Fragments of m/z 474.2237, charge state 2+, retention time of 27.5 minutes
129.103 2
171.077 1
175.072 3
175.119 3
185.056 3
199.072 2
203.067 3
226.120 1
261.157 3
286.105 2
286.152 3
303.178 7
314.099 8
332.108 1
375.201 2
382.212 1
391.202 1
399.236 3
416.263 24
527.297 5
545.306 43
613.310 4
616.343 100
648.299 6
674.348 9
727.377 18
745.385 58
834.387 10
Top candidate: DSEAELQR
P(correct): 99%
Modifications: none
Precursor error: -2.9 ppm
Explained intensity: 87%
Backbone bonds with an ion: 6 of 7
Protein match: Septin-7 (SEPTIN7, Q16181)
Location: 374-381
Order taken from the database: D1-S2
Peaks accounted for:
mz,ion
175.119,y1
303.178,y2
416.263,y3
545.306,y4
616.343,y5
745.385,y6
203.067,b2
332.108,b3
286.152,y2-17
399.236,y3-17
527.297,y4-18
727.377,y6-18
185.056,b2-18
314.099,b3-18
175.072,a2

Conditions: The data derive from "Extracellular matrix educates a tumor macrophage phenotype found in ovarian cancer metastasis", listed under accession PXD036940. The biological source of the sample is Homo sapiens. Conditions of this sample: clinical group: ovarian cancer metastasis; extract: ECM enrichment, urea solubilization, trypsin digest. Enzyme used for proteolysis: trypsin. Which instrument? Q Exactive.